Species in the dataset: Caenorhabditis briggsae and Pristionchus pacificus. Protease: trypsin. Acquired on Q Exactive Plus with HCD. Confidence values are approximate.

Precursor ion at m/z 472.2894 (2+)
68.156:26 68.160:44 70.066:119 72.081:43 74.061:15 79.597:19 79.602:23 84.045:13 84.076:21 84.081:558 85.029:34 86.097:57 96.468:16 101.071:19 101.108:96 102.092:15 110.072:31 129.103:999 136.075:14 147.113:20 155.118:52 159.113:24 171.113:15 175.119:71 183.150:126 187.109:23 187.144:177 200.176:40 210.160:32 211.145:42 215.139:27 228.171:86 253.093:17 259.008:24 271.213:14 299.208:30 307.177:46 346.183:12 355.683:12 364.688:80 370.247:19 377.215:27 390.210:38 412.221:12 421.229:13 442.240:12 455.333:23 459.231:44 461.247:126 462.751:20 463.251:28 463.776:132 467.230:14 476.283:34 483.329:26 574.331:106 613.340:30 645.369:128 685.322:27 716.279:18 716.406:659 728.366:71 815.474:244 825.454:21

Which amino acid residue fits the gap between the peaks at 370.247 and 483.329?
The peaks are 113.082 apart, matching leucine or isoleucine (L/I) with residue mass 113.084.

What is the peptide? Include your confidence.
KVAALASQR (near certain, 99%)

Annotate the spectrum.
| m/z | ion |
|---|---|
| 716.41 | y7 |
| 84.08 | K-NH3 immonium |
| 815.47 | y8 |
| 463.78 | parent-NH3++ |
| 645.37 | y6 |
| 461.25 | y4 |
| 574.33 | y5 |
| 101.11 | a1 |
| 228.17 | b2 |
| 175.12 | y1 |
| 86.10 | L/I immonium |
| 72.08 | V immonium |
| 211.15 | b2-NH3 |
| 200.18 | a2 |
| 390.21 | y3 |
| 210.16 | b2-H2O |
| 299.21 | b3 |
| 483.33 | b5 |
| 455.33 | a5 |
| 370.25 | b4 |
| 101.07 | Q immonium |
| 271.21 | a3 |
| 84.05 | Q-NH3 immonium |
Likely also present: TIDHVTTR, 2+, precursor 471.75. Ions: b2 215.14, y3 377.22, y4 476.28, y5 613.34, y6 728.37